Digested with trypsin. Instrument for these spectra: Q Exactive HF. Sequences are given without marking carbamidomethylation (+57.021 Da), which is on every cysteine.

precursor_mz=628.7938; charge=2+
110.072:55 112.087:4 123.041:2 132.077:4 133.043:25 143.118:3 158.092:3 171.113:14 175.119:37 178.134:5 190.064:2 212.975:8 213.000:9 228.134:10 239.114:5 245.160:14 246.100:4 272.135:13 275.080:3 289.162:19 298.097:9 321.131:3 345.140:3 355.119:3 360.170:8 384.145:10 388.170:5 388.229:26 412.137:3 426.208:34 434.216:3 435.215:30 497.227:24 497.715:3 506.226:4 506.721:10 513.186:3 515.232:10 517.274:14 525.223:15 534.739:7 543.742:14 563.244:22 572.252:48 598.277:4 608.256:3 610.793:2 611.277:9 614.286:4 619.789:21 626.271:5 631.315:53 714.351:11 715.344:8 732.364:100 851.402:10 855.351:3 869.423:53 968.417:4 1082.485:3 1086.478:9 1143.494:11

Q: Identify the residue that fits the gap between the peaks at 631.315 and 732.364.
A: A residue mass of 101.048, that of threonine (T), matches the observed gap of 101.049.

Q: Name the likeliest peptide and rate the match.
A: LGGCHTNEVNR [secure]

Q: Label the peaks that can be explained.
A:
y1	175.119
y2	289.162
y3	388.229
y4	517.274
y5	631.315
y6	732.364
y7	869.423
y7²⁺	435.215
y8²⁺	515.232
y9	1086.478
y9²⁺	543.742
y10	1143.494
y10²⁺	572.252
b2	171.113
b3	228.134
b4	388.170
b5	525.223
b6	626.271
b9	968.417
y1-NH3	158.092
y2-NH3	272.135
y5-NH3	614.286
y6-H2O	714.351
y6-NH3	715.344
y7-H2O²⁺	426.208
y8-H2O²⁺	506.226
y8-NH3²⁺	506.721
y9-H2O²⁺	534.739
y10-H2O²⁺	563.244
b6-H2O	608.256
a2	143.118
a4	360.170
a5	497.227
a6	598.277
p-H2O²⁺	619.789
HT internal	239.114
GGC internal	275.080
CH internal	298.097
TNE internal	345.140
GCH internal	355.119
GGCH internal	412.137
CHTN internal	513.186
immonium H	110.072
immonium R-NH3	112.087
immonium C(cam)	133.043